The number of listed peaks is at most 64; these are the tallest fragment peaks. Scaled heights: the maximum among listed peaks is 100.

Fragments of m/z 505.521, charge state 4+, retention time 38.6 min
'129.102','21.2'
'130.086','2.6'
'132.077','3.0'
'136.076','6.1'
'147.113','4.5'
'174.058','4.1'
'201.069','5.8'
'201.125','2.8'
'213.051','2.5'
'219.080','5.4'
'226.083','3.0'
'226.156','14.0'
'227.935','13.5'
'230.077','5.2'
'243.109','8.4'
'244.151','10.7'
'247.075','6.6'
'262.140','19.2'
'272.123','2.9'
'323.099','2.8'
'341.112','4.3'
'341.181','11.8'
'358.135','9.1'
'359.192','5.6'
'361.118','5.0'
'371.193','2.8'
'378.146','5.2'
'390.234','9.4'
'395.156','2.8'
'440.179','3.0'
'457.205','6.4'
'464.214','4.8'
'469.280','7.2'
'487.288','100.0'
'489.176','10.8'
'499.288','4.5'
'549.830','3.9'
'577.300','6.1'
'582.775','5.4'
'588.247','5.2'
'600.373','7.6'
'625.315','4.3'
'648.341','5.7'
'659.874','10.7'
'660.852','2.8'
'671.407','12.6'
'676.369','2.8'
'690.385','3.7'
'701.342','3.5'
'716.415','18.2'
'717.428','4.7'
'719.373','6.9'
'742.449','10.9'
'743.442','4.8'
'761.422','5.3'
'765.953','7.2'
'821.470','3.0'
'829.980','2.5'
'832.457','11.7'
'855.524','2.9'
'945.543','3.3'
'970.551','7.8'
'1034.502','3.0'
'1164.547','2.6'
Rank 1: MDNQVLGYKDLAAIPKDK [confident, 99%]
Cleavages seen: 15 of 17; Precursor neutral mass: 2018.055 Da
Identified fragments: y1-18 (129.102); y1-17 (130.086); immonium Y (136.076); y1 (147.113); a2 (219.080); int. PK (226.156); int. DN (230.077); int. NQ (243.109); y4^2+ (244.151); b2 (247.075); y2 (262.140); int. PKD (341.181); int. DNQ (358.135); b3 (361.118); int. DLAA (371.193); y3 (390.234); int. DNQV (457.205); int. GYKD (464.214); y4-18 (469.280); y4 (487.288); b4 (489.176); y10^2+ (549.830); b10^2+ (582.775); b5 (588.247); y5 (600.373); y12^2+ (659.874); y6 (671.407); y13^2+ (716.415); y7 (742.449); y14^2+ (765.953); y15-17^2+ (821.470); y15^2+ (829.980); y8 (855.524); y9 (970.551); b10 (1164.547)

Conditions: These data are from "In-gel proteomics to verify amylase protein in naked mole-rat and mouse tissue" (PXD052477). Species listed for the study: Mus musculus and Heterocephalus glaber. The proteins were cleaved with trypsin. Acquired on Orbitrap Exploris 480 with HCD.